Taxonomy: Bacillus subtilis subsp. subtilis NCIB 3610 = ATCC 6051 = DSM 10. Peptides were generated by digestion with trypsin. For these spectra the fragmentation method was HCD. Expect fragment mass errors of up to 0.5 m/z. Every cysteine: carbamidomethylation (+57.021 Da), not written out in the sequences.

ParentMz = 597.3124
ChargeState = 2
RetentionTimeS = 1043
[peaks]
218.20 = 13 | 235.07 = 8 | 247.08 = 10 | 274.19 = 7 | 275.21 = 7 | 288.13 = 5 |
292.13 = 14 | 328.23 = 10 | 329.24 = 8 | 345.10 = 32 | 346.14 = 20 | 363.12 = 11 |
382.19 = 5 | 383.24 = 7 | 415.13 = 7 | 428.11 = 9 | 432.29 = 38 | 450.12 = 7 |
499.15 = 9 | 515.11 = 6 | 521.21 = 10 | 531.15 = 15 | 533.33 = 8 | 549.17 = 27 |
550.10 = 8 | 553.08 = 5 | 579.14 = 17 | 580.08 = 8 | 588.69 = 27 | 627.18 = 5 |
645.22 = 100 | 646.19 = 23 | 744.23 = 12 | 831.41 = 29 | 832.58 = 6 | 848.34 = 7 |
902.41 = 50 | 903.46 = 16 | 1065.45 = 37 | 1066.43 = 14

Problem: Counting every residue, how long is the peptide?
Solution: Residue count: 11.

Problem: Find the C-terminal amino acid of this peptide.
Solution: K = lysine.

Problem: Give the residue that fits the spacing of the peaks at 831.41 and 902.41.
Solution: They sit 71.00 apart, and that matches alanine (A) (residue mass 71.04).

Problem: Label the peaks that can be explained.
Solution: 218.20 (y2 +AK); 645.22 (y6); 744.23 (y7 +V); 831.41 (y8 +S); 902.41 (y9 +A); 1065.45 (y10 +Y); 533.33 (y10++); 292.13 (b2 +KY); 363.12 (b3 +A); 450.12 (b4 +S); 549.17 (b5 +V); 848.34 (b8 +PSD); 328.23 (y3-H2O); 627.18 (y6-H2O); 274.19 (b2-H2O); 345.10 (b3-H2O); 432.29 (b4-H2O); 521.21 (a5); 346.14 (y3 or b3-NH3); 531.15 (y5-NH3 or b5-H2O); 550.10 (b5 iso1); 832.58 (y8 iso1); 903.46 (y9 iso1); 1066.43 (y10 iso1)

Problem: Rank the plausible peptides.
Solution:
* KYASVPSDQAK (confidence 99%)

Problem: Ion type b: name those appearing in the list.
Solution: b2, b3, b4, b5 and b8.

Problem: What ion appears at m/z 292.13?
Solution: The ion observed at m/z 292.13 is b2. It represents the first 2 residues (KY), charge 1+.

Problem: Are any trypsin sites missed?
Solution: Yes, 1: after K1.